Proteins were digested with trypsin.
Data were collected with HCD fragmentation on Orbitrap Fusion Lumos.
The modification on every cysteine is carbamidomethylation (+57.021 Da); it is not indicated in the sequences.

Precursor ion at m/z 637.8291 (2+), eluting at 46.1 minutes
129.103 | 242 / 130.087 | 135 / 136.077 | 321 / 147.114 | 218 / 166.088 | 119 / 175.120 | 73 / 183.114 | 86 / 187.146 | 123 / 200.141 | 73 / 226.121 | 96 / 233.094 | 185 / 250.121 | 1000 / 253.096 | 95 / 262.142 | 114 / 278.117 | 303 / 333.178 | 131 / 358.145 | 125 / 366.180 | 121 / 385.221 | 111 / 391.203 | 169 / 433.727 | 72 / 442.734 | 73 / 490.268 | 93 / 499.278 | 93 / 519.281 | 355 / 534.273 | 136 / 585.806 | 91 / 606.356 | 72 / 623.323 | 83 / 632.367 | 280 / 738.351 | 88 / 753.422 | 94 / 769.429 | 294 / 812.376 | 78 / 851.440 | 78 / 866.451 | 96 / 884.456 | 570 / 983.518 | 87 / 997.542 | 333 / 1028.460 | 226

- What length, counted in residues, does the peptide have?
  Number of residues: 11.

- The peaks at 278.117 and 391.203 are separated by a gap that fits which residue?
  Gap: 113.086 | Match: leucine or isoleucine (L/I) | Residue mass: 113.084

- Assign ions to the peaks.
  147.114: y1 | 262.142: y2 | 333.178: y3 | 519.281: y5 | 632.367: y6 | 769.429: y7 | 385.221: y7++ | 884.456: y8 | 442.734: y8++ | 997.542: y9 | 499.278: y9++ | 278.117: b2 | 391.203: b3 | 129.103: y1-H2O | 130.087: y1-NH3 | 866.451: y8-H2O | 433.727: y8-H2O++ | 490.268: y9-H2O++ | 250.121: a2 | 253.096: internal DH | 366.180: internal LDH | 136.077: immonium Y

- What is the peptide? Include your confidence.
  1. NYLDHISVADK 0.99